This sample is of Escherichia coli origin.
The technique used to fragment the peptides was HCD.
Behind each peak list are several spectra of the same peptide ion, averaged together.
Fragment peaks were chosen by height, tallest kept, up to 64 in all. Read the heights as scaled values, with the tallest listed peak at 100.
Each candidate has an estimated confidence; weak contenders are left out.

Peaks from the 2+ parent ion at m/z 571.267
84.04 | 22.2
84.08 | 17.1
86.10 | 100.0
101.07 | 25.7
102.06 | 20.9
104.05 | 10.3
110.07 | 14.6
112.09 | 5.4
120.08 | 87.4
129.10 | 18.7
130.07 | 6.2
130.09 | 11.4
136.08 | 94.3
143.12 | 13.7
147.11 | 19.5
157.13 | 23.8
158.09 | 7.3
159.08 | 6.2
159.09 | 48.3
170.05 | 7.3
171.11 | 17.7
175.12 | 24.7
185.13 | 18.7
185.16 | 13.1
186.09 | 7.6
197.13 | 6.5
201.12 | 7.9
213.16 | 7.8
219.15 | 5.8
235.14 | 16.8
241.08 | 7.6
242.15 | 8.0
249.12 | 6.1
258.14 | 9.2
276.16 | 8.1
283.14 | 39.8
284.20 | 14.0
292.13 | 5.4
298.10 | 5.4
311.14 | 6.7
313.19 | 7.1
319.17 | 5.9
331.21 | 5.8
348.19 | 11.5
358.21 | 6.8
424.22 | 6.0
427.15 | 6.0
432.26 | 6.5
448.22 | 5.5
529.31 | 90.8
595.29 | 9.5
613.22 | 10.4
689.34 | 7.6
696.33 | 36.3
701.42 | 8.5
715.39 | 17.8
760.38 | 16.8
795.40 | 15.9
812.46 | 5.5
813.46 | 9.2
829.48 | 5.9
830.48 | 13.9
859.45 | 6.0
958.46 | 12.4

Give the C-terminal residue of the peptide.
Arginine, written R.

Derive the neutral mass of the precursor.
1140.519 Da, from (m/z − 1.00728) × 2.

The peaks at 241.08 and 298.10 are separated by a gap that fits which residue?
The spacing of 57.02 matches glycine (G), whose residue mass is 57.02.

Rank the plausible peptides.
Q(-17.03)EGEWPTGVR - 99%

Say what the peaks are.
175.12,y1 +R
331.21,y3 +GV
432.26,y4 +T
529.31,y5 +P
715.39,y6 +W
241.08,b2 +Q(-17.03)E
298.10,b3 +G
427.15,b4 +E
613.22,b5 +W
158.09,y1-NH3
84.04,a1
258.14,internal TGV
102.06,imm E
112.09,imm R-NH3
159.09,imm W

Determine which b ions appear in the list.
b2, b3, b4 and b5.

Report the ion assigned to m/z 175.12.
The ion y1 accounts for m/z 175.12: the last residue (R), charge 1+.